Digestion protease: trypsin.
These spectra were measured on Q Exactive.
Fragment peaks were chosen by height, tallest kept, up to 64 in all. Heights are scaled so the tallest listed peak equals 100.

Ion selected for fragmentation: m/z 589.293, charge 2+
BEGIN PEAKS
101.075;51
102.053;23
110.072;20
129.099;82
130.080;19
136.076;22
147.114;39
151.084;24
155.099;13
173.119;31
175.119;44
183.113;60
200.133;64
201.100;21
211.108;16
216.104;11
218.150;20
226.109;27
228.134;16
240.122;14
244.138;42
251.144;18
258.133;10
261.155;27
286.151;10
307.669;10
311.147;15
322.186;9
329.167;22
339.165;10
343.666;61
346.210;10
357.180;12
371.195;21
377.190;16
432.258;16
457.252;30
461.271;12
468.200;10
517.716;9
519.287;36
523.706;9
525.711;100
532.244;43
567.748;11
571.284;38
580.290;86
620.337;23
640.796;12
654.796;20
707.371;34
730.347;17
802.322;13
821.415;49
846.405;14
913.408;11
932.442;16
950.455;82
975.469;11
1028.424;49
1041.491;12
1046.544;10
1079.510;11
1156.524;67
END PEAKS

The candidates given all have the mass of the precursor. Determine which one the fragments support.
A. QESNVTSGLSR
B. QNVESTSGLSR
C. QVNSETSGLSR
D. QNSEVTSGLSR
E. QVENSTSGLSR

The answer is QVENSTSGLSR, option E. Matched ions (b and y): 4 for A, 5 for B, 6 for C, 4 for D and 9 for E.

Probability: 0.99
Interpreted peaks: 175.119 is y_1, 211.108 is b_2-NH3, 228.134 is b_2, 244.138 is y_2-H2O, 251.144 is y_5-H2O(2+), 339.165 is b_3-H2O, 357.180 is b_3, 432.258 is y_4, 519.287 is y_5, 580.290 is precursor-H2O(2+), 620.337 is y_6, 707.371 is y_7, 821.415 is y_8, 932.442 is y_9-H2O, 950.455 is y_9